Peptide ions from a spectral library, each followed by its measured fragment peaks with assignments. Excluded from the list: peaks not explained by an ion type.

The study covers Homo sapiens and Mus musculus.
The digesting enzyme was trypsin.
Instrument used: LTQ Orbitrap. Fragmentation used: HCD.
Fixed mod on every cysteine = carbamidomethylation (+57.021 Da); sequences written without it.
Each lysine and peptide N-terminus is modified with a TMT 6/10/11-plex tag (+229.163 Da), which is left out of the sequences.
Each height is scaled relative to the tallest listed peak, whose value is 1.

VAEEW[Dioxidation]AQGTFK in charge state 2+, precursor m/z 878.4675
120.080 <0.05> = immonium F;
230.169 <1.00> = tag ion;
301.243 <0.20> = a1;
329.238 <0.24> = b1;
372.280 <0.04> = a2;
376.275 <0.26> = y1;
400.275 <0.13> = b2;
501.322 <0.07> = a3;
523.343 <0.10> = y2;
529.317 <0.14> = b3;
548.197 <0.02> = internal-AEEW[Dioxidation];
624.389 <0.04> = y3;
630.363 <0.05> = a4;
658.359 <0.08> = b4;
663.400 <0.01> = y4-H2O;
681.411 <0.14> = y4;
792.442 <0.04> = y5-NH3;
809.469 <0.05> = y5;
848.432 <0.08> = a5;
876.427 <0.17> = b5;
880.507 <0.04> = y6;
919.469 <0.06> = a6;
947.464 <0.08> = b6;
1047.527 <0.04> = a7;
1075.522 <0.08> = b7;
1081.547 <0.07> = y7-NH3;
1098.573 <0.03> = y7;
1132.544 <0.05> = b8;
1205.593 <0.03> = a9;
1215.581 <0.02> = b9-H2O;
1227.615 <0.02> = y8;
1233.586 <0.02> = b9;
1356.655 <0.02> = y9;
1427.696 <0.04> = y10
Confidence in the match: 90%